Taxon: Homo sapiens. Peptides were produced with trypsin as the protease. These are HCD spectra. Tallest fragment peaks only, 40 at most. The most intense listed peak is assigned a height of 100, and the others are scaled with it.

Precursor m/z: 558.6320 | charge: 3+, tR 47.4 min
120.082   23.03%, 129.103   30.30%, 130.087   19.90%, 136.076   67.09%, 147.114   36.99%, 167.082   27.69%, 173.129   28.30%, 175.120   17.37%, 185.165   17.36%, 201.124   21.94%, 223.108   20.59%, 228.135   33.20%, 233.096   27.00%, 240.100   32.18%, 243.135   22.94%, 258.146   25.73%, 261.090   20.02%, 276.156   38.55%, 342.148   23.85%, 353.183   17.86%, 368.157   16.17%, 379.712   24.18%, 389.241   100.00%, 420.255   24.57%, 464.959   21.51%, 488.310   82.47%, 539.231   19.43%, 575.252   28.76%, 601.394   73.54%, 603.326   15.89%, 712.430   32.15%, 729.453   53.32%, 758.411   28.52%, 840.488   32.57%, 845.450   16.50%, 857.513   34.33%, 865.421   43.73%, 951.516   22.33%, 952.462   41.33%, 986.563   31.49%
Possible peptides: {"EMVQSLEQQLVLEK": "firm, 99%"}
Formula: C72H124N18O25S
Bond coverage: 10 of 13
Neutral mass: 1672.874 Da
Identified fragments:
y1 147.114
y2 276.156
y3 389.241
y4 488.310
y5 601.394
y6 729.453
y7 857.513
y8 986.563
b2 261.090
b5 575.252
y1-18 129.103
y1-17 130.087
y2-18 258.146
y6-17 712.430
y7-17 840.488
y7-18^2 420.255
b3-18 342.148
a2 233.096
int(SL-28) 173.129
int(SL) 201.124
int(VQ) 228.135
int(LE) 243.135